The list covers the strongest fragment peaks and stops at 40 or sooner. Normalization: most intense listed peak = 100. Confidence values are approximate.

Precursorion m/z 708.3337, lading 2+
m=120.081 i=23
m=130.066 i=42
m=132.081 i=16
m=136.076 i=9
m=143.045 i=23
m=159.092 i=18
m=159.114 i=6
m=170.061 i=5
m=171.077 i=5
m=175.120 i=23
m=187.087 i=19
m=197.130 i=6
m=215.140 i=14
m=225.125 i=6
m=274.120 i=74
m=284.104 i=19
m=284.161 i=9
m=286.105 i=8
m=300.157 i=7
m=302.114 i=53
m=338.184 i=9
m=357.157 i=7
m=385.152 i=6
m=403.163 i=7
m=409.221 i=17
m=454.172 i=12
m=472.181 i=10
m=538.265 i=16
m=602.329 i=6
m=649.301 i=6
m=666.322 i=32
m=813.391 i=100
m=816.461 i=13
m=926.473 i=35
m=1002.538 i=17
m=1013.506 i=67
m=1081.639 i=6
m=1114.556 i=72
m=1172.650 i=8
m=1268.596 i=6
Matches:
* DWTSLFQEAYR (0.99)
Modified residues: none; Molecular formula: C65H90N16O20; Monoisotopic mass: 1414.6517 Da; Precursor error: +0.8 ppm; Intensity explained: 71%; Precursor neutral mass: 1414.653 Da
Interpreted peaks:
* 175.120 = y1
* 338.184 = y2
* 409.221 = y3
* 538.265 = y4
* 666.322 = y5
* 813.391 = y6
* 926.473 = y7
* 1013.506 = y8
* 1114.556 = y9
* 302.114 = b2
* 403.163 = b3
* 649.301 = y5-NH3
* 284.104 = b2-H2O
* 385.152 = b3-H2O
* 472.181 = b4-H2O
* 274.120 = a2
* 120.081 = immonium F
* 136.076 = immonium Y
* 159.092 = immonium W

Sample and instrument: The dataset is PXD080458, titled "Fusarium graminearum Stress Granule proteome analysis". Sample: Fusarium graminearum. Recorded for this sample: extract: stress granule-enriched fraction. The proteins were cleaved with trypsin. Spectra from Q Exactive.